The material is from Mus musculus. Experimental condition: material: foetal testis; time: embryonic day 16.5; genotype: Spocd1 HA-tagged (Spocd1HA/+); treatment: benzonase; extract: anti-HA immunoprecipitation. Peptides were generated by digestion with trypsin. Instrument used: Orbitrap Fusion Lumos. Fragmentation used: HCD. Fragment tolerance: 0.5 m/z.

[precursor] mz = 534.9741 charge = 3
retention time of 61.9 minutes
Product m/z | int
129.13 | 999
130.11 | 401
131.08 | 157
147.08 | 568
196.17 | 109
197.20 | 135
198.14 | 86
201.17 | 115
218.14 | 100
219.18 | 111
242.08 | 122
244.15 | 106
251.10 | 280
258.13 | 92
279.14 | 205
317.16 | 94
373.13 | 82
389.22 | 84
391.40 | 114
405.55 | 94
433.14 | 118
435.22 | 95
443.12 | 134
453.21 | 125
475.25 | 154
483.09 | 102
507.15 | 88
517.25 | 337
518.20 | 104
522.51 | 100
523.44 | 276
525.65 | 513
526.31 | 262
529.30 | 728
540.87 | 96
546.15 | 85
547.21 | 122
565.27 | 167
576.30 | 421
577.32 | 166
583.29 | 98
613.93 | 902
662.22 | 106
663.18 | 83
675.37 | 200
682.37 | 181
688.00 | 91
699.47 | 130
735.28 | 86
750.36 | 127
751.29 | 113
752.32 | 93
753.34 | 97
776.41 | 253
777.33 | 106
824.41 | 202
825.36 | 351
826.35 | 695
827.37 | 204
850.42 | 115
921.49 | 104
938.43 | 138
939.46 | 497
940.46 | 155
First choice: QTLKEVQTVTSIQK
ID confidence: 90%
Modifications: none
Chemical formula: C69H123N19O24
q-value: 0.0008
From protein: Ribosome quality control complex subunit NEMF (Nemf, Q8CCP0)
Location: 505-518
Species: Mus musculus
Measured neutral mass: 1601.900 Da
Fragment matches: y1-H2O = 129.13, y1 = 147.08, y2-NH3 = 258.13, y7²⁺ = 389.22, b4-H2O or y8²⁺ = 453.21, y4 = 475.25, precursor-H2O³⁺ = 529.30, b10²⁺ = 565.27, y5 = 576.30, y5 13C = 577.32, b5-NH3 = 583.29, y6 = 675.37, b6-NH3 = 682.37, b6 = 699.47, y7 = 776.41, y7 13C = 777.33